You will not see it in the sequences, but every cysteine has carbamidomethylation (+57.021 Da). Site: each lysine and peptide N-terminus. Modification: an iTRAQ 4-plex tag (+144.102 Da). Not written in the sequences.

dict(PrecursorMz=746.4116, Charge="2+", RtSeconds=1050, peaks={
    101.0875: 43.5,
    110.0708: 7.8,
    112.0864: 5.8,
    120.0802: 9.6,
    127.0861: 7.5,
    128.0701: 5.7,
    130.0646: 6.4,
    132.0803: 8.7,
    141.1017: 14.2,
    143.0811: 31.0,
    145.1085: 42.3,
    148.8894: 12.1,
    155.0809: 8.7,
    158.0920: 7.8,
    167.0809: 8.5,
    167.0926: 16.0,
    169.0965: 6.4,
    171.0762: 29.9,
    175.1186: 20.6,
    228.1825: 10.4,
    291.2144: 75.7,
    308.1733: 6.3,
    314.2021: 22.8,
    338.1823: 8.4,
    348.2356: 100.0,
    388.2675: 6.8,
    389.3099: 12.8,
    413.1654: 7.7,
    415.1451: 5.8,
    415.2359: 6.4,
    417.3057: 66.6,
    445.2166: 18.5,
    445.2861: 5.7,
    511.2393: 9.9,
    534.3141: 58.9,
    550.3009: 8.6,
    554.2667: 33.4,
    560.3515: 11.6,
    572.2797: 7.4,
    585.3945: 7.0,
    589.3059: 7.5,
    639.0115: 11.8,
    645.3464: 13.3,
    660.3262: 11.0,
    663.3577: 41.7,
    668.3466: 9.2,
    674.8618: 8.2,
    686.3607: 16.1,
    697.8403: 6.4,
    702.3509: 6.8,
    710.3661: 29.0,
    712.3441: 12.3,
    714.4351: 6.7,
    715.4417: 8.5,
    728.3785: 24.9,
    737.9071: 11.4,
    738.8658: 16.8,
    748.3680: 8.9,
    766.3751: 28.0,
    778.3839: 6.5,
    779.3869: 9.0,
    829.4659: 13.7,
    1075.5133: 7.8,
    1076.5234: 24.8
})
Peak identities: 291.2144 (y1 +K), 348.2356 (y2 +G), 534.3141 (y3 +W), 663.3577 (y4 +E), 778.3839 (y5 +D), 1075.5133 (y8 +PAE), 417.3057 (b1 +K), 585.3945 (b3 +PA), 714.4351 (b4 +E), 829.4659 (b5 +D), 415.2359 (b5^2+), 645.3464 (y4-H2O), 389.3099 (a1), 413.1654 (internal PAED), 145.1085 (tag ion)
Peptide: KPAEDEWGK
ID confidence: firm
Molecular formula: C59[13C]9H106N15[15N]3O19; Monoisotopic mass: 1490.8095 Da; Precursor mass error: -0.5 ppm; Explained intensity: 42%; Backbone bonds with an ion: 7 of 8; Protein: Ferritin light chain (FTL, P02792); Measured neutral mass: 1490.809 Da; Residues the ladder does not order: P2-A3

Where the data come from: Source species: Homo sapiens. The sample: material: brain vessel tissue; groups in itraq mix: control and three intracranial aneurysm subgroups (pooled). Proteins were subjected to digestion with trypsin. Tandem mass spectra were obtained on LTQ Orbitrap by means of HCD fragmentation.